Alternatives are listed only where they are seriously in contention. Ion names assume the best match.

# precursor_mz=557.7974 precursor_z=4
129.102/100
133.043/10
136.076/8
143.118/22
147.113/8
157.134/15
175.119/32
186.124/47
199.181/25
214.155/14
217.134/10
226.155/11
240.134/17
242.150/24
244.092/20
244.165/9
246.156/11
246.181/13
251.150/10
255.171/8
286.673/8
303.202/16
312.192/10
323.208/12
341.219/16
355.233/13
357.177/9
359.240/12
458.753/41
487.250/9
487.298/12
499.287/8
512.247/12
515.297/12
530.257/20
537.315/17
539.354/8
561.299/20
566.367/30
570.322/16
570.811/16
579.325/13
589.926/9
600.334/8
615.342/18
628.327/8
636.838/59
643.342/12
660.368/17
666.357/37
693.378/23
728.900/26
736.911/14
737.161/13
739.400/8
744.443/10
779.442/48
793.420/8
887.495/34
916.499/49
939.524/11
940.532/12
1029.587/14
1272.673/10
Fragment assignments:
* 175.119 = y1 +R
* 537.315 = y4 +YAK
* 666.357 = y5 +E
* 779.442 = y6 +L
* 916.499 = y7 +H
* 458.753 = y7^2
* 1029.587 = y8 +L
* 515.297 = y8^2
* 579.325 = y9^2 +Q
* 1272.673 = y10 +D
* 636.838 = y10^2
* 693.378 = y11^2 +I
* 728.900 = y12^2 +A
* 793.420 = y13^2 +E
* 530.257 = b4
* 643.342 = b5 +L
* 570.322 = y9-H2O^2
* 570.811 = y9-NH3^2
* 628.327 = y10-NH3^2
* 512.247 = b4-H2O
* 615.342 = a5
* 214.155 = QL-CO internal
* 242.150 = QL internal
* 244.092 = DQ internal
* 251.150 = LH internal
* 357.177 = IDQ internal
* 499.287 = EKQL internal
* 136.076 = immonium Y
Best hit: (+43.01)-TEKQLEAIDQLHLEYAKR
ID confidence: 99%
Other contenders: nothing close
Calculated mass: 2227.1597 Da | Precursor error: +0.4 ppm | Explained intensity: 49% | Bond coverage: 12 of 17 | Protein: Alpha-actinin-4 (ACTN4, O43707) | Protein positions: 519-536 | Neutral mass: 2227.160 Da

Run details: The sample under study is from Homo sapiens. Sample conditions: clinical group: histologically normal; time: adult; material: natural killer cells; extract: basic reversed-phase peptide fractionation; method: basic reversed-phase fractionation, LTQ Orbitrap Elite; fraction: 12. Cleavage enzyme: trypsin. The experiment used HCD for fragmentation.